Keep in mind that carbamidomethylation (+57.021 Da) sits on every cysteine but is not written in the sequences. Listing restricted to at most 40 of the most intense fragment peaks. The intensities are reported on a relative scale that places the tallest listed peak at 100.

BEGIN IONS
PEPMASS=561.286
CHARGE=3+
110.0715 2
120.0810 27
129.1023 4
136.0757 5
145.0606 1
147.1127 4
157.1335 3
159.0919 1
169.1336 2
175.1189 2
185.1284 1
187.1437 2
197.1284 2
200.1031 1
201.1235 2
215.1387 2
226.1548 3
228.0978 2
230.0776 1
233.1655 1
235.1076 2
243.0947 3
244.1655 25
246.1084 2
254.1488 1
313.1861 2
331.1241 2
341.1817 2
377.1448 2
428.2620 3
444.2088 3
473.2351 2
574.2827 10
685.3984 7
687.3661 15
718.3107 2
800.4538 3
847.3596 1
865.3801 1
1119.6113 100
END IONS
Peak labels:
- imm. F, 120.08
- y1-H2O, 129.10
- b2, 145.06
- y1, 147.11
- y2-H2O, 226.15
- b3-H2O, 228.10
- y2, 244.17
- b3, 246.11
- int. TND, 331.12
- b4-H2O, 341.18
- int. FDN, 377.14
- int. ITND, 444.21
- y4, 473.24
- y5, 574.28
- y6, 687.37
- b7-NH3, 718.31
- y7, 800.45
- b8-NH3, 865.38
What it could be:
  SGTIFDNFLITNDPK, secure
Mods: none
Formula: C76H116N18O25
Theoretical neutral mass: 1680.8359 Da
Bonds covered: 8 of 14
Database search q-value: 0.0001

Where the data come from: The sample was sourced from Danio rerio. Recorded for this sample: material: larval heads. The peptides come from proteins digested with trypsin. Instrument of acquisition: Q Exactive. Processing: isotope clusters collapsed and converted to charge 1; other peaks left as measured.